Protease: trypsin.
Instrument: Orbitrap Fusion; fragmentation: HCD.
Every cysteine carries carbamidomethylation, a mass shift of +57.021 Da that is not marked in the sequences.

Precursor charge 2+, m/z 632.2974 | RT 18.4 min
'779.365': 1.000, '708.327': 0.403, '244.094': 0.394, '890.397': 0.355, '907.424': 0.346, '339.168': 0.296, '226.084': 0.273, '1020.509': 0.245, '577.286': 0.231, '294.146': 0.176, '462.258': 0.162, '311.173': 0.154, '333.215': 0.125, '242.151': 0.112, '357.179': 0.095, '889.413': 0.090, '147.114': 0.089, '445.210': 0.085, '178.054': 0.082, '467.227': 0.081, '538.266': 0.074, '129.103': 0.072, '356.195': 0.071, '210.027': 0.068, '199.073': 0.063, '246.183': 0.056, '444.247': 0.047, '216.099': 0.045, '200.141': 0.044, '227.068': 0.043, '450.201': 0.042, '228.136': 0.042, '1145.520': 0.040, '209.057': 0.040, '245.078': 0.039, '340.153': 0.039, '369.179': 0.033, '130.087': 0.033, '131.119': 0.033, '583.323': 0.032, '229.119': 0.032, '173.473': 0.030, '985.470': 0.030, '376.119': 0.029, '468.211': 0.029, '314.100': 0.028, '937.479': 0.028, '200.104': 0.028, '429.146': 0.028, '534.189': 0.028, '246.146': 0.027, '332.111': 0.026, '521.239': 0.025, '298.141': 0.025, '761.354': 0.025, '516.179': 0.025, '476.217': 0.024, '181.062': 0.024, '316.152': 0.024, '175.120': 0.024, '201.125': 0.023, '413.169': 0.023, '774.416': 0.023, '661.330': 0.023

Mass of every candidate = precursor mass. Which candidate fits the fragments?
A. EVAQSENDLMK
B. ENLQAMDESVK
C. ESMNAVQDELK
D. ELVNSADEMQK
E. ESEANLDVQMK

Answer: B
Matched b and y ions by option: 2 for A, 11 for B, 1 for C, 1 for D and 1 for E.

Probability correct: 0.99
Fragment ions: 147.114 = y1 +K, 246.183 = y2 +V, 333.215 = y3 +S, 462.258 = y4 +E, 577.286 = y5 +D, 708.327 = y6 +M, 779.365 = y7 +A, 907.424 = y8 +Q, 1020.509 = y9 +L, 244.094 = b2 +EN, 357.179 = b3 +L, 129.103 = y1-H2O, 130.087 = y1-NH3, 444.247 = y4-H2O, 761.354 = y7-H2O, 889.413 = y8-H2O, 890.397 = y8-NH3, 445.210 = y8-H2O²⁺, 226.084 = b2-H2O, 227.068 = b2-NH3, 339.168 = b3-H2O, 340.153 = b3-NH3, 467.227 = b4-H2O, 468.211 = b4-NH3, 538.266 = b5-H2O, 216.099 = a2, 200.104 = int QA, 200.141 = int NL-CO, 228.136 = int NL, 242.151 = int LQ, 245.078 = int DE, 298.141 = int ESV-H2O, 314.100 = int DES-H2O, 316.152 = int ESV, 332.111 = int DES, 356.195 = int NLQ, 376.119 = int MDE